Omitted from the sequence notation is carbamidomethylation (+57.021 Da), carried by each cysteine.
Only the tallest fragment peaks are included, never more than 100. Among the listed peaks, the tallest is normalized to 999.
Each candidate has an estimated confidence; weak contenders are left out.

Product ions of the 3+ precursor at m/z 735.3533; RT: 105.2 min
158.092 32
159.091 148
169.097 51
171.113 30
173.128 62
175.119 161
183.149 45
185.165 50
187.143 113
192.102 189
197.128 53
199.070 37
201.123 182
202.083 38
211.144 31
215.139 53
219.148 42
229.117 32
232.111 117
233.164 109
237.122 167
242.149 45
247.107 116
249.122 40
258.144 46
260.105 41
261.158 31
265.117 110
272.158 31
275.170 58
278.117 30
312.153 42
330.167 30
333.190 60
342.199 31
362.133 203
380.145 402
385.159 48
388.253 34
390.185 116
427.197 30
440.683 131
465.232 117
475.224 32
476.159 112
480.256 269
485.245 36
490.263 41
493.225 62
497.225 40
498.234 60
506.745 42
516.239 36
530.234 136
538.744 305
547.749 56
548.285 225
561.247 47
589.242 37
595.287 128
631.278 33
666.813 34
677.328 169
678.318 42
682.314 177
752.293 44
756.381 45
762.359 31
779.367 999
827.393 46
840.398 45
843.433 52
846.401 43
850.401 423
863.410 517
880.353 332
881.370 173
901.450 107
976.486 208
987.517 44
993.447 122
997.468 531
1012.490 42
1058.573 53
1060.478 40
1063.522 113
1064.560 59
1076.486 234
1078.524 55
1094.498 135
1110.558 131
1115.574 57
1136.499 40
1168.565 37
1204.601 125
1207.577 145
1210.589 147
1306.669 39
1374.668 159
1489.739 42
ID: M[+15.9949]FRDEGQLTLFAPSDSAFR [very high, 99%]
PTMs: oxidation on M1 | Chemical formula: C97H146N26O31S | Calculated monoisotopic mass: 2203.0368 Da | Precursor error: +0.6 ppm | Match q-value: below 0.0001 | Observed mass: 2203.038 Da | Residues whose order the peaks leave open: M1-G6, S16-F18
Annotated peaks: {"y(1)-NH3": 158.09, "internal AP": 169.10, "y(1)": 175.12, "internal LT-CO": 187.14, "internal LT-H2O": 197.13, "internal LT": 215.14, "internal LF-CO": 233.16, "internal QL": 242.15, "internal LF": 261.16, "y(7)++": 390.19, "b(7)++": 440.68, "y(4)": 480.26, "b(8)++": 497.23, "b(9)-H2O++": 538.74, "b(9)++": 547.75, "y(5)": 595.29, "b(5)-CH4SO": 631.28, "y(6)": 682.31, "b(6)": 752.29, "y(7)": 779.37, "y(8)": 850.40, "b(7)": 880.35, "b(8)": 993.45, "y(9)": 997.47, "b(9)-H2O": 1076.49, "b(9)": 1094.50, "y(10)": 1110.56, "b(10)": 1207.58, "y(12)-H2O": 1306.67}

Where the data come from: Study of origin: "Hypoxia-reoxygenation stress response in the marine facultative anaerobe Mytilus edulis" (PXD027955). Sample source (organism): Mytilus edulis. The sample: material: digestive gland mitochondria; extract: phosphoprotein enrichment; treatment: normoxic control. Digestion was done with trypsin. What were the spectra measured on? Q Exactive.